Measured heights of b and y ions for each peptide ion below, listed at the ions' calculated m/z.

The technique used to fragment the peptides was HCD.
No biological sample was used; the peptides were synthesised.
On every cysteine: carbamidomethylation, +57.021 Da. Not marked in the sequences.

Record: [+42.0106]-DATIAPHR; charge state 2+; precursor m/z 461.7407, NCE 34
480.268;100 y4,409.231;69 y3
593.352;54 y5,175.119;31 y1
330.130;25 b3,229.082;24 b2
694.399;18 y6,312.178;6 y2
765.437;5 y7,240.638;4 y4++
297.180;3 y5++,443.214;3 b4
347.703;1 y6++

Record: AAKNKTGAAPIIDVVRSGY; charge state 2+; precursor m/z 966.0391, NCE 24
1118.620;100 y10,813.458;67 b9
1418.764;56 y14,895.002;53 y17++
1317.716;45 y13,513.314;43 b5
830.954;40 y16++,680.373;38 y6
1189.658;38 y11,385.219;27 b4
614.362;27 b6,742.421;27 b8
1251.706;22 b13,182.081;17 y1
271.176;13 b3,795.400;13 y7
671.383;12 b7,846.991;12 b17++
908.484;12 y8,1546.859;12 y15
326.135;10 y3,482.236;10 y4
773.933;10 y15++,1660.902;9 y16
581.304;8 y5,930.521;8 y18++
1023.595;8 b11,1260.695;8 y12
1136.679;7 b12

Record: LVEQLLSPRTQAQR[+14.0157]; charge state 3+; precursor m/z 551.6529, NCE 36
720.900;100 y12++,656.378;34 y11++
535.807;29 y9++,592.349;29 y10++
479.265;24 y8++,770.434;22 y13++
213.160;12 b2,189.135;11 y1
435.749;10 y7++,470.261;4 b4
617.337;3 y5,583.345;2 b5
342.202;1 b3,516.289;1 y4

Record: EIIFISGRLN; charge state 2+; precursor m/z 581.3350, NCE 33
243.134;100 b2,546.299;100 y5
806.452;77 y7,659.383;71 y6
356.218;32 b3,919.536;32 y8
459.267;24 y4,503.286;9 b4
133.061;3 y1,402.246;3 y3
460.272;3 y8++,246.145;2 y2
330.195;2 y6++,403.730;2 y7++
916.525;1 b8

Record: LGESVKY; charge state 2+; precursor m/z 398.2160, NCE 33
310.176;100 y2,682.341;63 y6
171.113;33 b2,182.081;25 y1
496.277;18 y4,625.319;13 y5
409.245;9 y3,300.155;4 b3
387.187;3 b4

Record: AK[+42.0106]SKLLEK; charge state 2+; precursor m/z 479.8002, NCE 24
717.451;100 y6,242.150;48 b2
444.282;41 y7++,812.488;39 b7
147.113;38 y1,683.445;19 b6
276.155;16 y2,389.239;9 y3
502.324;9 y4,570.361;9 b5
630.419;9 y5,329.182;8 b3
406.747;4 b7++,457.277;4 b4
887.556;2 y7

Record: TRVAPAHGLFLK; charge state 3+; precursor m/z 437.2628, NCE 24
525.796;100 b10++,596.352;65 b6
577.371;55 y5,452.262;54 b9++
357.719;43 y6++,367.209;37 b7++
582.338;36 b11++,395.720;30 b8++
147.113;29 y1,428.262;20 b4
714.430;13 y6,263.161;10 b5++
441.763;7 y8++,260.197;6 y2
520.349;5 y4,407.265;4 y3
785.467;3 y7,298.679;2 b6++
357.224;2 b3,733.410;2 b7
258.156;1 b2,477.282;1 y9++
525.314;1 b5,882.520;1 y8

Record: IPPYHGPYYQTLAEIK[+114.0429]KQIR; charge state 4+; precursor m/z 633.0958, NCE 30
773.746;100 y18+++,806.097;78 y19+++
657.399;48 y10++,961.528;34 y15++
687.041;33 y16+++,550.333;24 y8++
721.428;24 y11++,606.875;20 y9++
211.144;18 b2,802.960;16 y12++
175.119;11 y1,741.395;11 y17+++
786.494;11 y5,933.018;11 y14++
1030.058;11 y16++,544.357;8 y4
884.491;8 y13++,416.262;7 y3
514.814;7 y7++,622.348;7 y14+++
1028.621;7 y7,1099.658;7 y8
762.393;6 b7,899.578;6 y6
815.899;5 b14++,393.751;4 y5++
450.293;4 y6++,659.317;4 b11++

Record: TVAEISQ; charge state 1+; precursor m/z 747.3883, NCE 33
401.203;100 b4,201.123;82 b2
234.108;68 y2,272.160;68 b3
147.076;30 y1,347.193;9 y3
514.287;5 b5

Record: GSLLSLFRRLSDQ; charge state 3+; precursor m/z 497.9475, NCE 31
561.307;100 y9++,617.849;86 y10++
674.391;25 y11++,517.791;13 y8++
258.145;7 b3,461.249;7 y7++
145.061;4 b2,371.229;2 b4
387.714;2 y6++

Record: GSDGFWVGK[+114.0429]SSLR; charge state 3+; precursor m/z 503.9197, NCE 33
761.426;100 y6,462.267;54 y4
860.495;45 y7,145.061;17 b2
704.405;17 y5,381.217;16 y6++
1046.574;14 y8,375.235;13 y3
523.791;13 y8++,175.119;12 y1
352.706;12 y5++,430.751;9 y7++
260.088;4 b3,288.203;4 y2
597.325;4 y9++,317.109;2 b4
625.836;2 y10++,650.257;2 b6
683.349;2 y11++,464.178;1 b5